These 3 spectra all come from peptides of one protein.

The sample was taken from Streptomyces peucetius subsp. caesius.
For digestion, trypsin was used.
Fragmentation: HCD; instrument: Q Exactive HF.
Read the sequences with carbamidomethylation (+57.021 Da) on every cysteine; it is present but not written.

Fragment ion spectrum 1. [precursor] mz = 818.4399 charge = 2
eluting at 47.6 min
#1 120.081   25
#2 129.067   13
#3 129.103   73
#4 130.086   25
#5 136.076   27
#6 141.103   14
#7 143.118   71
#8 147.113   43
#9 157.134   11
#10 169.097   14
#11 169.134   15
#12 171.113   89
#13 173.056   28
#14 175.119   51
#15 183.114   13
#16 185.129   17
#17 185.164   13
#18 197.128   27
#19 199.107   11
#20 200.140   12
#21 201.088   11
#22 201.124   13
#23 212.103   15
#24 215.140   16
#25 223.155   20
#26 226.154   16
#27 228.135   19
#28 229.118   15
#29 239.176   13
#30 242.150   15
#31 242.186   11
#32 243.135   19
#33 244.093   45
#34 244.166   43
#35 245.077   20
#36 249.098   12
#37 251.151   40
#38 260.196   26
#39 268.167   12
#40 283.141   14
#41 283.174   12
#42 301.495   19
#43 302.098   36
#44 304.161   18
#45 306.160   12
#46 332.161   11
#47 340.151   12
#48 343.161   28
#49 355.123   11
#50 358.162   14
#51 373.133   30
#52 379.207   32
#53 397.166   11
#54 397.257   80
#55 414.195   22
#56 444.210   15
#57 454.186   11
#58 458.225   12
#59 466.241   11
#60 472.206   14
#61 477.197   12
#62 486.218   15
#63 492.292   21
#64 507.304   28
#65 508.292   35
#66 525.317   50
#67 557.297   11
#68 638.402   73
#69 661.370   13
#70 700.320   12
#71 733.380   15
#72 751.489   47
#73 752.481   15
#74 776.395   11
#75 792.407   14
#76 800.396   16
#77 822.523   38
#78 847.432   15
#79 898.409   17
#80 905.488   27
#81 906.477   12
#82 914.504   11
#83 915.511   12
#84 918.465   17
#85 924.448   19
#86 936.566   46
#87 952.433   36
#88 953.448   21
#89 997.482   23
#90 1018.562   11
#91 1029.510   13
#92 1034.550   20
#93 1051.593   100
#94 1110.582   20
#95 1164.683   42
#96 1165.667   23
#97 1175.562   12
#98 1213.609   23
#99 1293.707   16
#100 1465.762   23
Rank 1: VAGDELDNAIIQHIK, 0.99
Fragment ions:
y9: 1051.59
b2: 171.11
y3: 397.26
y1-18: 129.10
y5: 638.40
a2: 143.12
y4: 525.32
y6: 751.49
y8: 936.57
int. AGD: 244.09
y1: 147.11
y10: 1164.68
y7: 822.52
int. GDE: 302.10
y4-17: 508.29
int. IQH: 379.21
int. AGDE: 373.13
b4: 343.16
y4-18: 507.30
y2: 260.20
y1-17: 130.09
y13: 1465.76
int. IIQH: 492.29
y9-17: 1034.55
b3: 228.14
y11: 1293.71
y13^2: 733.38
a5: 444.21
b5: 472.21
int. DEL: 358.16
a3: 200.14
int. DEL-18: 340.15
b7: 700.32
y2-18: 242.19

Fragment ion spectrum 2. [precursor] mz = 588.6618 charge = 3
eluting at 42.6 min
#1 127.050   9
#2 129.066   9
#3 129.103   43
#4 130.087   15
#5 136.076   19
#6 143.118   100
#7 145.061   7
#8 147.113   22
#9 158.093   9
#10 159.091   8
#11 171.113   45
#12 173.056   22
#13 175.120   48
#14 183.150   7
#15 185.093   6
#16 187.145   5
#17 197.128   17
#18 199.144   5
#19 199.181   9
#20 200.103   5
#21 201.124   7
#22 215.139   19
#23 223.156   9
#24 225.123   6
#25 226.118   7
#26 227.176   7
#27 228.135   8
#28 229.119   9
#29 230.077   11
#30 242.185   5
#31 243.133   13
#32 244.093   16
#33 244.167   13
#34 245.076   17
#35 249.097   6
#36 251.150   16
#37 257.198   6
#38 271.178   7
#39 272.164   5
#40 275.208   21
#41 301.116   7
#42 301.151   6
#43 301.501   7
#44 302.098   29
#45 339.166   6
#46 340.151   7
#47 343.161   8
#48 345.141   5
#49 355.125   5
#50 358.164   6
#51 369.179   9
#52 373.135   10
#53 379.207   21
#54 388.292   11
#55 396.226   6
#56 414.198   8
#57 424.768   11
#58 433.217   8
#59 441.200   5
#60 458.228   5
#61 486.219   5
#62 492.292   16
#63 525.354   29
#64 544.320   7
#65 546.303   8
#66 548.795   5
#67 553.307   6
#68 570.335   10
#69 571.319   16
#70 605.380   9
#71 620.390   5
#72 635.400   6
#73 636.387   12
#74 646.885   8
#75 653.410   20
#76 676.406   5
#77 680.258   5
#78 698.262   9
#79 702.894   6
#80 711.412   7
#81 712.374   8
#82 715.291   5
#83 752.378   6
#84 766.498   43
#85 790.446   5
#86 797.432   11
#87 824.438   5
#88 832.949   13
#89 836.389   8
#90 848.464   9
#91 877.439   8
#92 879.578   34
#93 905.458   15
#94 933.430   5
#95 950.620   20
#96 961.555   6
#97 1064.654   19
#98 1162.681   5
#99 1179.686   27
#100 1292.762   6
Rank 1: VAGDELDNAIIQHIKK, 0.99
Fragment ions:
a2: 143.12
b2: 171.11
y1-18: 129.10
y6: 766.50
y7: 879.58
int. GDE: 302.10
y4: 525.35
y10: 1179.69
y1: 147.11
y2: 275.21
int. IQH: 379.21
y8: 950.62
y5: 653.41
y9: 1064.65
int. IIQH: 492.29
int. AGD: 244.09
y1-17: 130.09
y15^2: 832.95
y5-17: 636.39
y3: 388.29
y14^2: 797.43
int. AGDE: 373.14
int. LDNA: 414.20
b3: 228.14
y11^2: 646.89
b4: 343.16
int. DEL-18: 340.15
int. DNA: 301.12
y12^2: 711.41
y2-18: 257.20
y11: 1292.76
int. DEL: 358.16
y12-17^2: 702.89
y15-17^2: 824.44

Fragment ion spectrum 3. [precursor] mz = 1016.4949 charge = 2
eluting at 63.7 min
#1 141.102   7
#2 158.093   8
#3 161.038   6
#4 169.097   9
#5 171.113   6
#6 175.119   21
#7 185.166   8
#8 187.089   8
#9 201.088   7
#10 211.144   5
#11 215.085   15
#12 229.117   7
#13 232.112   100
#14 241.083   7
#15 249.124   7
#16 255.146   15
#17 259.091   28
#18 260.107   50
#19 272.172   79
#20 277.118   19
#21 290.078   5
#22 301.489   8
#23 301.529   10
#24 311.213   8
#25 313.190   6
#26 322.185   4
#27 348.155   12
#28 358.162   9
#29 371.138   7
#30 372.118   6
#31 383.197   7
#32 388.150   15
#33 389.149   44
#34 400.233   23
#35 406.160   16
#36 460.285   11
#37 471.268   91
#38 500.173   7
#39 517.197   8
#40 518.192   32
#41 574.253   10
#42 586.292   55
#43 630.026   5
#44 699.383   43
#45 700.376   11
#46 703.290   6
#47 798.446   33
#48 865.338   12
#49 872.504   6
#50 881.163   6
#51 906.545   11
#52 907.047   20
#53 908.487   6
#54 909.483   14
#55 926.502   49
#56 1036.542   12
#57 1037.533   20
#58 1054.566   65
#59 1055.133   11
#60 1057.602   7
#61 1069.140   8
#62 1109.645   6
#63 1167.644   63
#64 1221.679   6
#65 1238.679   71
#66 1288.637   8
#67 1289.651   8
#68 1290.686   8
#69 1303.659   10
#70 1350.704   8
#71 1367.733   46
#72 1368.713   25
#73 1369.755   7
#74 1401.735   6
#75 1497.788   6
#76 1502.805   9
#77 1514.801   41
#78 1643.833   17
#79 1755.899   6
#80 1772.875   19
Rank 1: CVEEFEALQQVLDAQPR, 0.99
Fragment ions:
a2: 232.11
y4: 471.27
y2: 272.17
y11: 1238.68
y9: 1054.57
y10: 1167.64
y5: 586.29
b2: 260.11
y8: 926.50
y12: 1367.73
b3: 389.15
y6: 699.38
y13: 1514.80
y7: 798.45
b4: 518.19
int. EE: 259.09
y3: 400.23
y1: 175.12
y9-17: 1037.53
y15: 1772.88
int. EF: 277.12
y14: 1643.83
int. EEF: 406.16
int. EEF-18: 388.15
y2-17: 255.15
y8-17: 909.48
int. FEA: 348.16
b7: 865.34
y9-18: 1036.54
int. VEE: 358.16
y12-17: 1350.70
y1-17: 158.09
int. EE-18: 241.08
int. VE: 229.12
int. EA: 201.09
y3-17: 383.20
b3-18: 371.14
b4-18: 500.17
int. EF-28: 249.12
y11-17: 1221.68
y13-17: 1497.79
int. ALQ: 313.19
y8-18: 908.49

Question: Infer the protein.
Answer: Cell shape-determining protein MreB (mreB, A0ABY6IHJ0).

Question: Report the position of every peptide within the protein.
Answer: VAGDELDNAIIQHIK (179-193), VAGDELDNAIIQHIKK (179-194), CVEEFEALQQVLDAQPR (322-338).

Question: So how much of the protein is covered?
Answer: Out of 339 residues, 33; that is 10%.